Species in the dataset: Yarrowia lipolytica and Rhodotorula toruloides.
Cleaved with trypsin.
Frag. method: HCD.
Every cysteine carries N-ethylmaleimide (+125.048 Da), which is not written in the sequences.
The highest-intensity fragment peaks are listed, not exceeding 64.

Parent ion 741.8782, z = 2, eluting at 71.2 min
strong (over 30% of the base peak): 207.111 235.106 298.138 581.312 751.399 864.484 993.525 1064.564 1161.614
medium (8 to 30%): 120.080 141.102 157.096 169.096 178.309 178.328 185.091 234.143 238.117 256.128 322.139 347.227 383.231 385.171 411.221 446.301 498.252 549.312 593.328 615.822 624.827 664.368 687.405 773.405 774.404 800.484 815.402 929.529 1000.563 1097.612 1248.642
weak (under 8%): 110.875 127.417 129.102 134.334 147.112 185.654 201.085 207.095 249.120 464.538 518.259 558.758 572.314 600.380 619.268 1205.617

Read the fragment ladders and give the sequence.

Precursor (2+) at m/z 741.8782: neutral mass 1481.742 Da.

From a start of water plus a proton (19.018), the y ions read from the C-terminal end:
y1 147.112: +128.094 = K
y2 234.143: +87.031 = S
y3 347.227: +113.084 = L/I
y4 446.301: +99.074 = V
y5 593.328: +147.027 = M(+15.99)
y6 664.368: +71.040 = A
y7 751.399: +87.031 = S
y8 864.484: +113.085 = L/I
y9 993.525: +129.041 = E
y10 1064.564: +71.039 = A
y11 1161.614: +97.050 = P
y12 1248.642: +87.028 = S
Last y -> MH+ (whole peptide): 234.11 = a gap consistent with A + Y, or F + S, or H + P

Start at 1.007 (a proton) and follow the b series from the N-terminus:
b2 235.106: +234.099 = a gap consistent with A + Y, or F + S, or H + P
b3 322.139: +87.033 = S
b ion 619.268: +297.129 = a gap of unknown composition

From these steps alone: <234.099>SPAELSAM(+15.99)VLSK. Read L as L or I.

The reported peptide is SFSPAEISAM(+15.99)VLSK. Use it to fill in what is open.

Gap 234.099 -> SF (234.100)
Calculated mass 1481.744 Da; observed 1481.742 Da.

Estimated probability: 99%
Peak identities: 120.080: Imm-F | 129.102: y1-H2O | 141.102: internal PA-CO | 147.112: y1 | 157.096: internal SP-CO | 169.096: internal PA | 185.091: internal SP | 201.085: internal AE | 207.111: a2 | 234.143: y2 | 235.106: b2 | 238.117: internal SPA-H2O | 256.128: internal SPA | 298.138: internal PAE | 322.139: b3 | 347.227: y3 | 385.171: internal SPAE | 411.221: internal PAEI | 446.301: y4 | 498.252: internal PAEIS | 549.312: y11-CH4SO++ | 581.312: y11++ | 593.328: y5 | 615.822: y12-H2O++ | 619.268: b6 | 624.827: y12++ | 664.368: y6 | 687.405: y7-CH4SO | 751.399: y7 | 800.484: y8-CH4SO | 864.484: y8 | 929.529: y9-CH4SO | 993.525: y9 | 1000.563: y10-CH4SO | 1064.564: y10 | 1097.612: y11-CH4SO | 1161.614: y11 | 1248.642: y12